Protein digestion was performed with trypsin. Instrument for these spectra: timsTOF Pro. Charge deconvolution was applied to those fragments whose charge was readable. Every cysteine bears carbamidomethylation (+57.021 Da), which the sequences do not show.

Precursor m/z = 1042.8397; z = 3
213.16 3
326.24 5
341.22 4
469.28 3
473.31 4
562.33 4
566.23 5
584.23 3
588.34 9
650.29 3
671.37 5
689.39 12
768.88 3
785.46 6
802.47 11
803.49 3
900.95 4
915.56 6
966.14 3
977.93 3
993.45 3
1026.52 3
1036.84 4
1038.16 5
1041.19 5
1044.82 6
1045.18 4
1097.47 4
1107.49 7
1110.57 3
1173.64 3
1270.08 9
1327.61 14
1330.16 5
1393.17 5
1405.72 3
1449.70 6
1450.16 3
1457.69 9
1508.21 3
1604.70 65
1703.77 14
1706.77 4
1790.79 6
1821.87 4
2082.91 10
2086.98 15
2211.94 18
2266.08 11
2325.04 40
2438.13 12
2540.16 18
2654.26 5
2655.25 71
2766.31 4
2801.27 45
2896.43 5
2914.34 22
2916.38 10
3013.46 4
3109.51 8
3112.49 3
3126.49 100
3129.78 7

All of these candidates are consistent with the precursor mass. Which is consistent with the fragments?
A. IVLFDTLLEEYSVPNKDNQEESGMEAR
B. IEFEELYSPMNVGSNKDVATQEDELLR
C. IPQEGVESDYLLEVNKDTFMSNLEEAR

Select A (IVLFDTLLEEYSVPNKDNQEESGMEAR). How many b and y ions does each candidate match? 22 for A, 1 for B and 2 for C.

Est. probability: 99%
Fragment annotation: 213.16 [b2], 326.24 [b3], 473.31 [b4], 588.34 [b5], 650.29 [y6], 671.37 [b6-H2O], 689.39 [b6], 802.47 [b7], 915.56 [b8], 1036.84 [precursor-H2O+++], 1097.47 [y19-H2O++], 1173.64 [b10], 1270.08 [y22++], 1327.61 [y23++], 1405.72 [b12-H2O], 1457.69 [y25++], 1604.70 [y14], 1703.77 [y15], 1790.79 [y16], 2082.91 [y18], 2211.94 [y19], 2325.04 [y20], 2438.13 [y21], 2801.27 [y24], 2914.34 [y25], 3013.46 [y26], 3126.49 [precursor]